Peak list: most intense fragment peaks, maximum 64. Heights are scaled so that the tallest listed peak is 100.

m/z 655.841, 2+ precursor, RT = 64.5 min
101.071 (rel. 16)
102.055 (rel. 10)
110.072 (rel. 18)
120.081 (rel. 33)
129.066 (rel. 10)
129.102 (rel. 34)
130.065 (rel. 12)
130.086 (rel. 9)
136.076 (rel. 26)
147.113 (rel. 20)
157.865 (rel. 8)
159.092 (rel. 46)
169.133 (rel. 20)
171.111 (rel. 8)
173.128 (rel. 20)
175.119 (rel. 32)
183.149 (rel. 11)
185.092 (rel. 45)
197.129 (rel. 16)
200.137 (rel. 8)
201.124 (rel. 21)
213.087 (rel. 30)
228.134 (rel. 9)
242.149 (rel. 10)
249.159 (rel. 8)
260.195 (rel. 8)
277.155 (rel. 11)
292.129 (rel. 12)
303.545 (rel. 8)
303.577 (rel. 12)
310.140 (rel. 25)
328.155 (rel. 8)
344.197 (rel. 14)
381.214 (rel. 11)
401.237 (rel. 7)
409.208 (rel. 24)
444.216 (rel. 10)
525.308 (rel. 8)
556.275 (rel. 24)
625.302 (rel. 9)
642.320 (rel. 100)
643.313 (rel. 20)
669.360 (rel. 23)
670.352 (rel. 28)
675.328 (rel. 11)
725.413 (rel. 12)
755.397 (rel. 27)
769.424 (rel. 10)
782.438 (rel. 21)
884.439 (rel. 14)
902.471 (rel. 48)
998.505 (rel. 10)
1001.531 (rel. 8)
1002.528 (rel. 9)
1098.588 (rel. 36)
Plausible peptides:
1. DPPVFIPTPGDR, very strong, 99%
Modified residues: none
Chemical formula: C60H91N15O18
Calculated mass: 1309.6667 Da
Explained intensity: 52%
Cleavages seen: 7 of 11
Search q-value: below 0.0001
Protein's organism: Bos taurus
Order not shown by the fragments: D1-P2, P7-T8, P9-D11
Matched peaks: {"F immonium": 120.081, "int. PV-CO": 169.133, "y1": 175.119, "a2": 185.092, "int. PV": 197.129, "b2": 213.087, "b3-H2O": 292.129, "b3": 310.140, "int. PVF": 344.197, "a4": 381.214, "b4": 409.208, "y4": 444.216, "b5": 556.275, "y6": 642.320, "b6": 669.360, "y7": 755.397, "y8": 902.471, "y9": 1001.531, "y9 M+1": 1002.528, "y10": 1098.588}

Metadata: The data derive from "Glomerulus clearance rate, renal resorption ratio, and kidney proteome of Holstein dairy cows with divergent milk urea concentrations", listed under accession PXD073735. The sample is from Bos taurus. Conditions of this sample: strain: German Holstein; material: kidney cortex and medulla; medium: total mixed ration, 15% crude protein. enzyme=trypsin. The data come from Q Exactive HF.